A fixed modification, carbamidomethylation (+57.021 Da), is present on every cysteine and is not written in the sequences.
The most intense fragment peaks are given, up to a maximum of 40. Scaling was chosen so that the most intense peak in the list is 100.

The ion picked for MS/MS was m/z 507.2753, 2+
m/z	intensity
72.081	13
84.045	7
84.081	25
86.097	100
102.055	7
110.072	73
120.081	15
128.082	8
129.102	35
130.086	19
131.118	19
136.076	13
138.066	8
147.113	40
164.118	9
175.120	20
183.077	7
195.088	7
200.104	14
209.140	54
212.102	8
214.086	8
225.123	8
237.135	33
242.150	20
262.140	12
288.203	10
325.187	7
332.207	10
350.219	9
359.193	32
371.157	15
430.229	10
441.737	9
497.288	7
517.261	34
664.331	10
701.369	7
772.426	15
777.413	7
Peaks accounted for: Imm-V at 72.081; Imm-K-NH3 at 84.081; Imm-L/I at 86.097; Imm-H at 110.072; Imm-F at 120.081; y1-H2O+ at 129.102; y1-NH3+ at 130.086; y1+ at 147.113; a2+ at 209.140; b2+ at 237.135; y2+ at 262.140; b3-H2O+ at 332.207; b3+ at 350.219; int PSAD at 371.157; y8-NH3++ at 430.229; b4+ at 497.288; y5+ at 517.261; y6+ at 664.331; y7+ at 777.413
Peptide: HVLFPSADK, very strong
Elemental formula: C47H72N12O13
Precursor error: +1.8 ppm
Bond coverage: 5 of 8
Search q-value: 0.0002
Protein's organism: Caenorhabditis elegans
Residues whose order the peaks leave open: H1-V2, P5-A7

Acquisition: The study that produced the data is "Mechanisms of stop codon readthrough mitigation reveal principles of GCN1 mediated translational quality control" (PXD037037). Organisms in this study: Caenorhabditis elegans and Homo sapiens. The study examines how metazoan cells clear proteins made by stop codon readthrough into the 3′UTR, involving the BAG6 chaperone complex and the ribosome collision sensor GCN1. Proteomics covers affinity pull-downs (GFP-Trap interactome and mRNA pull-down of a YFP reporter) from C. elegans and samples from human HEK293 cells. The digestion used trypsin. Instrument = Q Exactive HF; fragmentation = HCD.